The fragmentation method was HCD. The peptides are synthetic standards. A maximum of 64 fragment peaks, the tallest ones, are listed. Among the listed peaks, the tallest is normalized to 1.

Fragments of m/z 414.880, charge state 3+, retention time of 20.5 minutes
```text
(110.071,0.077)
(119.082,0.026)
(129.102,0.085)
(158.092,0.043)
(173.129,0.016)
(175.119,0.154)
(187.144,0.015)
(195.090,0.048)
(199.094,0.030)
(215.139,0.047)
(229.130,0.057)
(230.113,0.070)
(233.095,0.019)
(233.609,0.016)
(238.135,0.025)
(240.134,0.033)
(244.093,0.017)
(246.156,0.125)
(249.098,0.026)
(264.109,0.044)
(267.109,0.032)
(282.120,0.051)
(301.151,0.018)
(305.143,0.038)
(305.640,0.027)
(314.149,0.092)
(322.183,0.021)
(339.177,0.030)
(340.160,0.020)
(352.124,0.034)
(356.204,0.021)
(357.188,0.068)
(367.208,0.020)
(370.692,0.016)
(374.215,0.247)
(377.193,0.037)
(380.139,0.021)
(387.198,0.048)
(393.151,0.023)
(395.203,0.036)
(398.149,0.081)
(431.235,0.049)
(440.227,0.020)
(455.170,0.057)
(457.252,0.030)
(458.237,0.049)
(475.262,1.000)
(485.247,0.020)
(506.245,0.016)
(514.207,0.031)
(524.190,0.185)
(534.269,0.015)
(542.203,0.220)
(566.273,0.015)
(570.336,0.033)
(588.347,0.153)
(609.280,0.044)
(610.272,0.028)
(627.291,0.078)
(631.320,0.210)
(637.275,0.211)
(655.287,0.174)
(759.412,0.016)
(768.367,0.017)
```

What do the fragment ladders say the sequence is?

A precursor at m/z 414.880 with charge 3+ means a neutral mass of 1241.618 Da.

y series, C-terminal residue first, counted from water plus a proton (19.018):
y1 175.119: +156.101 = R
y2 246.156: +71.037 = A
y3 374.215: +128.059 = Q
y4 475.262: +101.047 = T
y5 588.347: +113.085 = L/I
Last y ion to MH+: 654.28 = an unread stretch

b ions, from the N-terminus, starting at a proton (1.007):
b 398.149: +397.142 = an unread stretch
b 455.170: +57.021 = G
b 542.203: +87.033 = S
b 655.287: +113.084 = L/I
b 768.367: +113.080 = L/I

Sequence with mass gaps: [gap 397.142]GSLLTQAR. L = Leu or Ile.

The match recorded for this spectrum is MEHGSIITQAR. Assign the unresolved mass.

MEH weighs 397.142, for the gap of 397.142.
The peptide's calculated mass is 1241.619 Da.

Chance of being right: 99%
Peak labels: 475.262 = y4, 374.215 = y3, 542.203 = b5, 637.275 = b6-H2O, 524.190 = b5-H2O, 655.287 = b6, 175.119 = y1, 588.347 = y5, 246.156 = y2, 398.149 = b3, 627.291 = a6, 110.071 = Imm-H, 230.113 = TQ internal, 357.188 = y3-NH3, 455.170 = b4, 229.130 = y2-NH3, 282.120 = HGS internal, 458.237 = y4-NH3, 195.090 = HG internal, 215.139 = IT internal, 264.109 = HGS-H2O internal, 158.092 = y1-NH3, 395.203 = HGSI internal, 570.336 = y5-H2O, 267.109 = EH internal, 514.207 = a5, 457.252 = y4-H2O, 249.098 = EH-H2O internal, 238.135 = y4++, 356.204 = y3-H2O, 380.139 = b3-H2O, 233.095 = a2, 301.151 = TQA internal, 768.367 = b7, 187.144 = IT-CO internal